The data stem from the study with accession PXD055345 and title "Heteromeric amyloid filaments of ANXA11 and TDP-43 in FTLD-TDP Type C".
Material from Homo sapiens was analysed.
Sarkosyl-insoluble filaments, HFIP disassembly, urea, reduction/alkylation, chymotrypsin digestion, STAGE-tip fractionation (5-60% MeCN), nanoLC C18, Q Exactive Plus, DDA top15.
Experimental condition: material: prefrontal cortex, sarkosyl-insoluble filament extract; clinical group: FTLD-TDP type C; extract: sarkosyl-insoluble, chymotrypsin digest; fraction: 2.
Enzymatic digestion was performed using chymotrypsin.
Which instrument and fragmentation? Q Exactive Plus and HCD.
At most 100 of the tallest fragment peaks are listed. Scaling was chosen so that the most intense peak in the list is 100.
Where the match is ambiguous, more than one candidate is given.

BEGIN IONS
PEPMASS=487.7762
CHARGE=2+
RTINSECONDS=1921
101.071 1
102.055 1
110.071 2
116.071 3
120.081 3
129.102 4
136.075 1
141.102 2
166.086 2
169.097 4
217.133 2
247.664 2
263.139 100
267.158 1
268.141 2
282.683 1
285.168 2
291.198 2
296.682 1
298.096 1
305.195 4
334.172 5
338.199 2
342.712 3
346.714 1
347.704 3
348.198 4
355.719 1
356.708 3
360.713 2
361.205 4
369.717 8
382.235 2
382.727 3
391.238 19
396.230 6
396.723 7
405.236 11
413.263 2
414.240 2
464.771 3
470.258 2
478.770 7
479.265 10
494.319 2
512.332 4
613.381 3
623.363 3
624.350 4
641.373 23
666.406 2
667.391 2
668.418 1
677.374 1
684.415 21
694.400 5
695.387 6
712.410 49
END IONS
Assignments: y1 166.086; y2 263.139; y3 334.172; b2 285.168; b3 413.263; b4 512.332; b5 641.373; b6 712.410; b6++ 356.708; b7++ 405.236; b2-H2O 267.158; b2-NH3 268.141; b3-NH3 396.230; b4-H2O 494.319; b4-H2O++ 247.664; b5-H2O 623.363; b5-NH3 624.350; b6-H2O 694.400; b6-NH3 695.387; b6-H2O++ 347.704; b6-NH3++ 348.198; b7-NH3++ 396.723; a1 101.071; a5 613.381; a6 684.415; precursor-H2O++ 478.770; precursor-NH3++ 479.265; int(AP-CO) 141.102; int(AP) 169.097; immonium E 102.055; immonium F 120.081
Likeliest peptide: QRKVEAPF [0.99]
Formula: C44H71N13O12; Precursor error: +3.4 ppm; Explained intensity: 79%; Cleavages seen: 6 of 7; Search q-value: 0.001; Measured neutral mass: 973.538 Da